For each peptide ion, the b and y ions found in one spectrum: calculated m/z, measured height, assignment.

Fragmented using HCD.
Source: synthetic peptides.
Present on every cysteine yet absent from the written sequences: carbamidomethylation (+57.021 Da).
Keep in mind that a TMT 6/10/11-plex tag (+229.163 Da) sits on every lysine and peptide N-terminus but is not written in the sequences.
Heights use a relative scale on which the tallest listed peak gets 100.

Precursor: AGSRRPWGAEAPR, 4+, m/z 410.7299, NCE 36
> 136.5895 6 "y2++"
> 175.1190 100 "y1"
> 253.1592 6 "b5+++"
> 272.1717 51 "y2"
> 301.2073 10 "b1"
> 343.2088 67 "y3"
> 358.2288 19 "b2"
> 379.2352 5 "b5++"
> 390.2227 7 "b9+++"
> 427.7615 7 "b6++"
> 433.2369 69 "b10+++"
> 442.2247 6 "y8++"
> 445.2608 5 "b3"
> 447.2375 6 "y12+++"
> 456.9160 21 "b11+++"
> 472.2514 52 "y4"
> 489.2669 12 "b12+++"
> 520.2752 7 "y9++"
> 543.2885 27 "y5"
> 584.8305 6 "b9++"
> 600.3100 47 "y6"
> 649.3518 22 "b10++"
> 786.3893 11 "y7"
> 883.4421 13 "y8"

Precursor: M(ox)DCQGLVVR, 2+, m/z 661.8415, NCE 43
> 175.1190 100 "y1"
> 274.1874 12 "y2"
> 377.2056 1 "b1"
> 486.3398 4 "y4"
> 492.2325 4 "b2"
> 543.3613 12 "y5"
> 652.2632 2 "b3"
> 671.4199 12 "y6"
> 780.3218 2 "b4"
> 831.4506 63 "y7"
> 837.3433 11 "b5"
> 946.4775 21 "y8"
> 950.4273 4 "b6"

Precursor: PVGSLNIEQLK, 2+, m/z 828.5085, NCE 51
> 327.2230 16 "b1"
> 376.2757 72 "y1"
> 426.2914 63 "b2"
> 483.3128 73 "b3"
> 489.3598 22 "y2"
> 570.3448 100 "b4"
> 617.4184 7 "y3"
> 683.4290 35 "b5"
> 746.4610 5 "y4"
> 797.4719 72 "b6"
> 910.5559 7 "b7"
> 1039.5985 4 "b8"